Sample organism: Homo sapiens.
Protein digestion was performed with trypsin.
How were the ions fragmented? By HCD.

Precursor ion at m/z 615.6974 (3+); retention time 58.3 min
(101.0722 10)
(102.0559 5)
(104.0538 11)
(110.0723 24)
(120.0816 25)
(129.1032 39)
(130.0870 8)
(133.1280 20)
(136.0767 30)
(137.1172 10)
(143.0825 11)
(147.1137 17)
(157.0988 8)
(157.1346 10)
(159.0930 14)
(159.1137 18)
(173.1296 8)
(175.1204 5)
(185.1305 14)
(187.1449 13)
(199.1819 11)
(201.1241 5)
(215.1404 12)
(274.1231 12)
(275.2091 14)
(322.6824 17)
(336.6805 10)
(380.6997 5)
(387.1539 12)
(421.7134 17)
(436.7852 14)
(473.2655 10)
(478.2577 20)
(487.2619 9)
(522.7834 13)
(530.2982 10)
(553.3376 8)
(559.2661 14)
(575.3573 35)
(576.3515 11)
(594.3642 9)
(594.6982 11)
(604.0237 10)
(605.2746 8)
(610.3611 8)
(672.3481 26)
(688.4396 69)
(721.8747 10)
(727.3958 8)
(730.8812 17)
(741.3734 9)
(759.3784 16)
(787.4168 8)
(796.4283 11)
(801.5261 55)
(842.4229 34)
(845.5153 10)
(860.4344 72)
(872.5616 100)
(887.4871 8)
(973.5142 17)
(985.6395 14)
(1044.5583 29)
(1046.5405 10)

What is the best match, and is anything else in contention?
ARPM(ox)SLSTIAILNSVKK
Match confidence: 99%
Runners-up: none in contention

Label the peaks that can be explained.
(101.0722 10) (?)
(102.0559 5) (?)
(104.0538 11) (imm(M))
(110.0723 24) (?)
(120.0816 25) (?)
(129.1032 39) (y1-18)
(130.0870 8) (y1-17)
(133.1280 20) (?)
(136.0767 30) (?)
(137.1172 10) (?)
(143.0825 11) (?)
(147.1137 17) (y1)
(157.0988 8) (?)
(157.1346 10) (internal-IA-28)
(159.0930 14) (?)
(159.1137 18) (?)
(173.1296 8) (internal-SL-28)
(175.1204 5) (?)
(185.1305 14) (internal-IA)
(187.1449 13) (internal-TI-28)
(199.1819 11) (?)
(201.1241 5) (internal-SL)
(215.1404 12) (internal-TI)
(274.1231 12) (?)
(275.2091 14) (y2)
(322.6824 17) (?)
(336.6805 10) (b6^2)
(380.6997 5) (?)
(387.1539 12) (?)
(421.7134 17) (b8-18^2)
(436.7852 14) (y8^2)
(473.2655 10) (?)
(478.2577 20) (b9-18^2)
(487.2619 9) (b9^2)
(522.7834 13) (b10^2)
(530.2982 10) (?)
(553.3376 8) (?)
(559.2661 14) (b5)
(575.3573 35) (y5)
(576.3515 11) (?)
(594.3642 9) (prec-64^3)
(594.6982 11) (prec-64^3 13C)
(604.0237 10) (?)
(605.2746 8) (?)
(610.3611 8) (?)
(672.3481 26) (b6)
(688.4396 69) (y6)
(721.8747 10) (?)
(727.3958 8) (b14-18^2)
(730.8812 17) (?)
(741.3734 9) (b7-18)
(759.3784 16) (b7)
(787.4168 8) (?)
(796.4283 11) (?)
(801.5261 55) (y7)
(842.4229 34) (b8-18)
(845.5153 10) (?)
(860.4344 72) (b8)
(872.5616 100) (y8)
(887.4871 8) (?)
(973.5142 17) (b9)
(985.6395 14) (y9)
(1044.5583 29) (b10)
(1046.5405 10) (?)

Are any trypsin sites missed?
The peptide has 1, after K16.